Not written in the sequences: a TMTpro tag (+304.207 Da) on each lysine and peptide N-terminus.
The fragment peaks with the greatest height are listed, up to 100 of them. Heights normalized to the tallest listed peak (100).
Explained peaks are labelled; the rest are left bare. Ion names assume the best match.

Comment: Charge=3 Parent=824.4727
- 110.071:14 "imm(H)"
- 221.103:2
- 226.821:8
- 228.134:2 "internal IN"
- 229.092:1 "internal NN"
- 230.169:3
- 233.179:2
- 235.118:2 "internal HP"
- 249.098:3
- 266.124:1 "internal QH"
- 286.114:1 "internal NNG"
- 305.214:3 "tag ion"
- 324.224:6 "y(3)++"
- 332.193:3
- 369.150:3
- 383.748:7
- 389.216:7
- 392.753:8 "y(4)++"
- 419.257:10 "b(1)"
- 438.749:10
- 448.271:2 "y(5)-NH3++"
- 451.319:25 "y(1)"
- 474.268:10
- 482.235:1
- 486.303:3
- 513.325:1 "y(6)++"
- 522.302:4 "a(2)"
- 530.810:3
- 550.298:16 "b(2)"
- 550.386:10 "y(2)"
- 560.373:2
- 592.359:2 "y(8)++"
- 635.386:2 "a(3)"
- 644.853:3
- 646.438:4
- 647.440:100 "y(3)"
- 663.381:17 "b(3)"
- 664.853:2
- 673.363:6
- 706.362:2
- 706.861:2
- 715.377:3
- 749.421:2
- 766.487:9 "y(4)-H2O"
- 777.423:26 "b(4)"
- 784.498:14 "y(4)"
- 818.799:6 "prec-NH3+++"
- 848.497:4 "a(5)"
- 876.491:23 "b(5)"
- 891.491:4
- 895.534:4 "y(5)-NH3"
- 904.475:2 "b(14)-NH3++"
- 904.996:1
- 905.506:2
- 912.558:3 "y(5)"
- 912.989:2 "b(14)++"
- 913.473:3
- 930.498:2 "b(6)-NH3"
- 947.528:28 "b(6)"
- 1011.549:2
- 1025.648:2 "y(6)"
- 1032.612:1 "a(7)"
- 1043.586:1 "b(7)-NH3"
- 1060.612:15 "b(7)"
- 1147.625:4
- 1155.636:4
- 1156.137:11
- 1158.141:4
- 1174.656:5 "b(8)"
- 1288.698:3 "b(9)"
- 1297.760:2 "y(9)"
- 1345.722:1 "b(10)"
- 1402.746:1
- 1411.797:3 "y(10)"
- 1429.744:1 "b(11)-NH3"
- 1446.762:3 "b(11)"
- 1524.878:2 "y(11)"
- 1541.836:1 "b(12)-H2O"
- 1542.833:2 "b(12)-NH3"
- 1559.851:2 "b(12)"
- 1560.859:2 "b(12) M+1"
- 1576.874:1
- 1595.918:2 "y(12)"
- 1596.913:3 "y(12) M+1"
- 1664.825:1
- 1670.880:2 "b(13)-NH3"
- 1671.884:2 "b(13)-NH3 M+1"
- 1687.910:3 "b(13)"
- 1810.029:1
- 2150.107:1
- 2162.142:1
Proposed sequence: NMINVALNNGTLQHPVK
Confidence: very strong
Molecular formula: C96[13C]14H185N27[15N]4O30S
Calculated mass: 2470.3975 Da
Mass error: -0.5 ppm
Matched intensity: 75%
Bond coverage: 16 of 16
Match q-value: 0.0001
Neutral mass: 2470.396 Da
Residues whose order the peaks leave open: none

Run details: Digestion: trypsin. Instrument: Orbitrap Fusion Lumos.